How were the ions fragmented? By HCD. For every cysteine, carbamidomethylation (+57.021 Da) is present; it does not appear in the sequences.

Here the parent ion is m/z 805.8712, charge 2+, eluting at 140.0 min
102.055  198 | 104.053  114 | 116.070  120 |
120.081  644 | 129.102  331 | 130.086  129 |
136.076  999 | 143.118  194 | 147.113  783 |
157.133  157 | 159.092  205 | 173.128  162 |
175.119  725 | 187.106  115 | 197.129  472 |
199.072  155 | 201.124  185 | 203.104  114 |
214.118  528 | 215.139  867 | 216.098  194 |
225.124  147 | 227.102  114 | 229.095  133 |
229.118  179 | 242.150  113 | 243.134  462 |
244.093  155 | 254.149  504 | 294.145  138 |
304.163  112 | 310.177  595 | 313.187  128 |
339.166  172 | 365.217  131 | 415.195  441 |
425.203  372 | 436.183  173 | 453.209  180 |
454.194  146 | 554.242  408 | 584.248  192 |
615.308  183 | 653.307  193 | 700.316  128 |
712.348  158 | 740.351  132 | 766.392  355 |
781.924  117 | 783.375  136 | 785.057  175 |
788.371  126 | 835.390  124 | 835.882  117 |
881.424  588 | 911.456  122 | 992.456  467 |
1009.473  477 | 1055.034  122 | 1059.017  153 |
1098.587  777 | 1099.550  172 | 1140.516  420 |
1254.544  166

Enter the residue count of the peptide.
13 residues in total.

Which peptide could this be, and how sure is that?
ELNNMQDLVEDYK, 99%

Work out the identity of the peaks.
147.113 -> y1; 310.177 -> y2; 425.203 -> y3; 554.242 -> y4; 653.307 -> y5; 766.392 -> y6; 881.424 -> y7; 1009.473 -> y8; 1140.516 -> y9; 1254.544 -> y10; 243.134 -> b2; 129.102 -> y1-H2O; 130.086 -> y1-NH3; 992.456 -> y8-NH3; 225.124 -> b2-H2O; 339.166 -> b3-H2O; 453.209 -> b4-H2O; 454.194 -> b4-NH3; 584.248 -> b5-H2O; 102.055 -> a1; 215.139 -> a2; 201.124 -> internal DL-CO; 216.098 -> internal QD-CO; 229.118 -> internal DL; 244.093 -> internal QD; 104.053 -> imm. M; 136.076 -> imm. Y

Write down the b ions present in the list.
b2.

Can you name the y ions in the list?
y1, y2, y3, y4, y5, y6, y7, y8, y9 and y10.

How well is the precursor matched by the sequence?
Compared with the calculated m/z (805.8720), the error amounts to -1.0 ppm.

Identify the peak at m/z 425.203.
m/z 425.203: y3, the last 3 residues (DYK), charge 1+.